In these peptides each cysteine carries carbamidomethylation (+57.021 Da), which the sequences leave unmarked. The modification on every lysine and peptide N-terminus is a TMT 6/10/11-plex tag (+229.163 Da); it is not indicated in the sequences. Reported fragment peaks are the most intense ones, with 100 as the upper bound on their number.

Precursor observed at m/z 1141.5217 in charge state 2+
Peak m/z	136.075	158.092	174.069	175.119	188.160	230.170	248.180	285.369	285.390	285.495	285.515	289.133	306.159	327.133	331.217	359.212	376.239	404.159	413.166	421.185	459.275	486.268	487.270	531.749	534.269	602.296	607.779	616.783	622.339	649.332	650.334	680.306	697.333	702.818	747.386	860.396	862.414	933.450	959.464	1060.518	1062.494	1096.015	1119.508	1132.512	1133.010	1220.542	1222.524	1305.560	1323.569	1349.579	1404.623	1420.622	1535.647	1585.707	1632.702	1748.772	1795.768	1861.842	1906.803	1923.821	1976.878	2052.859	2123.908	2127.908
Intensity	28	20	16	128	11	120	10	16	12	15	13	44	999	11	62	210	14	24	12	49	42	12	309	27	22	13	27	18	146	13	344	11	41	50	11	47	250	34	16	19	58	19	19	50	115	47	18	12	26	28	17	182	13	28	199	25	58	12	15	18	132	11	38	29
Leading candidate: EQYPDAECTVYYIDMR, confident
Elemental formula: C97[13C]4H149N22[15N]O33S2; Error: +2.4 ppm; Matched intensity: 91%; Backbone bonds with an ion: 15 of 15; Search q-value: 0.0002; Observed mass: 2281.029 Da; Order not fixed by the main ion series: none
Identified fragments: 136.075 -> imm(Y); 158.092 -> y1-NH3; 175.119 -> y1; 230.170 -> tag ion; 289.133 -> y2-NH3; 306.159 -> y2; 327.133 -> int YY; 331.217 -> a1; 359.212 -> b1; 404.159 -> y3-NH3; 413.166 -> int PDAE; 421.185 -> y3; 459.275 -> a2; 487.270 -> b2; 534.269 -> y4; 622.339 -> a3; 650.334 -> b3; 680.306 -> y5-NH3; 697.333 -> y5; 747.386 -> b4; 860.396 -> y6; 862.414 -> b5; 933.450 -> b6; 959.464 -> y7; 1060.518 -> y8; 1062.494 -> b7; 1132.512 -> precursor-H2O++; 1133.010 -> precursor-NH3++; 1220.542 -> y9; 1222.524 -> b8; 1305.560 -> b9-H2O; 1323.569 -> b9; 1349.579 -> y10; 1404.623 -> b10-H2O; 1420.622 -> y11; 1535.647 -> y12; 1585.707 -> b11; 1632.702 -> y13; 1748.772 -> b12; 1795.768 -> y14; 1861.842 -> b13; 1906.803 -> y15-NH3; 1923.821 -> y15; 1976.878 -> b14

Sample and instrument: Origin (species): Oceanidesulfovibrio marinus. Sample conditions: run type: fraction series; strain: CS1; material: cells. Protease: trypsin. The peptide ions were fragmented by HCD; the mass spectrometer was Q Exactive Plus.